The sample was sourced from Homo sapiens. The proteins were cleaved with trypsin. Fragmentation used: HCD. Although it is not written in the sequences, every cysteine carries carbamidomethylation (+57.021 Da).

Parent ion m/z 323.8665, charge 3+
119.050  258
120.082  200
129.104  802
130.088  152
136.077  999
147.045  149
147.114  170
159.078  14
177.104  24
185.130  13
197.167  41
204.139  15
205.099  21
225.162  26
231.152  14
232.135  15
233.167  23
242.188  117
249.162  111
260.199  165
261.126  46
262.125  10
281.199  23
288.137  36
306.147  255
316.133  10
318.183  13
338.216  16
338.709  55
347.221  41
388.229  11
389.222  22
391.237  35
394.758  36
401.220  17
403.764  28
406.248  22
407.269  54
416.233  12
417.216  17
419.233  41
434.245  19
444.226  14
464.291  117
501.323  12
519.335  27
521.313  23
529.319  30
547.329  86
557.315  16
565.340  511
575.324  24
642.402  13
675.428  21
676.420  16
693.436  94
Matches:
- YLKTGFLK (confidence 0.99)
Modified residues: none
Calculated monoisotopic mass: 968.5695 Da
Precursor error: +8.4 ppm
Share of listed intensity explained: 82%
Bonds covered: 7 of 7
Source protein: Gamma-soluble NSF attachment protein (NAPG, Q99747)
Organism: Homo sapiens
Peak assignments:
119.050  258 (none)
120.082  200 (imm. F)
129.104  802 (y1-H2O)
130.088  152 (y1-NH3)
136.077  999 (imm. Y)
147.045  149 (none)
147.114  170 (y1)
159.078  14 (int. TG)
177.104  24 (int. GF-CO)
185.130  13 (none)
197.167  41 (none)
204.139  15 (y3²⁺)
205.099  21 (int. GF)
225.162  26 (none)
231.152  14 (none)
232.135  15 (none)
233.167  23 (none)
242.188  117 (y2-H2O)
249.162  111 (a2)
260.199  165 (y2)
261.126  46 (none)
262.125  10 (none)
281.199  23 (none)
288.137  36 (int. TGF-H2O)
306.147  255 (int. TGF)
316.133  10 (none)
318.183  13 (int. GFL)
338.216  16 (y6-H2O²⁺)
338.709  55 (y6-NH3²⁺)
347.221  41 (y6²⁺)
388.229  11 (b3-NH3)
389.222  22 (none)
391.237  35 (none)
394.758  36 (y7-H2O²⁺)
401.220  17 (none)
403.764  28 (y7²⁺)
406.248  22 (none)
407.269  54 (y3)
416.233  12 (none)
417.216  17 (none)
419.233  41 (int. TGFL)
434.245  19 (int. KTGF)
444.226  14 (none)
464.291  117 (y4)
501.323  12 (none)
519.335  27 (none)
521.313  23 (none)
529.319  30 (none)
547.329  86 (y5-H2O)
557.315  16 (none)
565.340  511 (y5)
575.324  24 (none)
642.402  13 (none)
675.428  21 (y6-H2O)
676.420  16 (none)
693.436  94 (y6)